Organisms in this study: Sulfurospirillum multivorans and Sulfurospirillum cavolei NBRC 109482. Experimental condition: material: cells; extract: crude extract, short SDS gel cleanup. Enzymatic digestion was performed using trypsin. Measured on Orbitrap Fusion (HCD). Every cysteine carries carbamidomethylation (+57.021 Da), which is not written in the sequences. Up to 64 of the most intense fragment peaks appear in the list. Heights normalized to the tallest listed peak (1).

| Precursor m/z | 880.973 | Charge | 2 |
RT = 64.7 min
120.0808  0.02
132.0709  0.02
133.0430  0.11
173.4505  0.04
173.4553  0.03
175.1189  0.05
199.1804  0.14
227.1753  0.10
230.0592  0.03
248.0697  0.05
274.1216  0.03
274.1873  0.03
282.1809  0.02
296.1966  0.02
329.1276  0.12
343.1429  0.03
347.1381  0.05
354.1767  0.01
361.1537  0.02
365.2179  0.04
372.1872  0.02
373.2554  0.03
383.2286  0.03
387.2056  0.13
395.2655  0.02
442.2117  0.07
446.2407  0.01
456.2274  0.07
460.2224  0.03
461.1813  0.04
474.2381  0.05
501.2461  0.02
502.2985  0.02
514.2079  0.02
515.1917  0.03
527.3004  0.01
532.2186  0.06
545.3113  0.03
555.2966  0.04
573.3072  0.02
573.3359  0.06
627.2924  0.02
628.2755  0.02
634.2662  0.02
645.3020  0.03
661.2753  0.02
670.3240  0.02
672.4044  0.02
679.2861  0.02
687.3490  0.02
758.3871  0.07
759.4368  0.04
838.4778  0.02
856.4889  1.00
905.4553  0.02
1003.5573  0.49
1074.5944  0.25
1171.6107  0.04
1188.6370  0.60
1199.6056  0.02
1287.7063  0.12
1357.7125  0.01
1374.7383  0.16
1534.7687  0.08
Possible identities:
  IICSVNAFPSVAEVVR	99%
Modifications: only the fixed ones
Formula: C78H129N21O23S
Monoisotopic mass: 1759.9291 Da
Explained intensity: 88%
Bond coverage: 14 of 15
Peak identities: 175.1189 (y1+ +R) | 274.1873 (y2+ +V) | 373.2554 (y3+ +V) | 502.2985 (y4+ +E) | 573.3359 (y5+ +A) | 672.4044 (y6+ +V) | 759.4368 (y7+ +S) | 856.4889 (y8+ +P) | 1003.5573 (y9+ +F) | 1074.5944 (y10+ +A) | 1188.6370 (y11+ +N) | 1287.7063 (y12+ +V) | 1374.7383 (y13+ +S) | 1534.7687 (y14+ +C) | 227.1753 (b2+ +II) | 387.2056 (b3+ +C) | 474.2381 (b4+ +S) | 573.3072 (b5+ +V) | 687.3490 (b6+ +N) | 758.3871 (b7+ +A) | 905.4553 (b8+ +F) | 838.4778 (y8-H2O+) | 1171.6107 (y11-NH3+) | 1357.7125 (y13-NH3+) | 456.2274 (b4-H2O+) | 555.2966 (b5-H2O+) | 670.3240 (b6-NH3+) | 199.1804 (a2+) | 446.2407 (a4+) | 545.3113 (a5+) | 230.0592 (CS-H2O internal) | 248.0697 (CS internal) | 274.1216 (IC internal) | 329.1276 (CSV-H2O internal) | 343.1429 (ICS-H2O internal) | 347.1381 (CSV internal) | 361.1537 (ICS internal) | 372.1872 (SVNA internal) | 460.2224 (ICSV internal) | 461.1813 (CSVN internal) | 120.0808 (imm(F)) | 133.0430 (imm(C(cam)))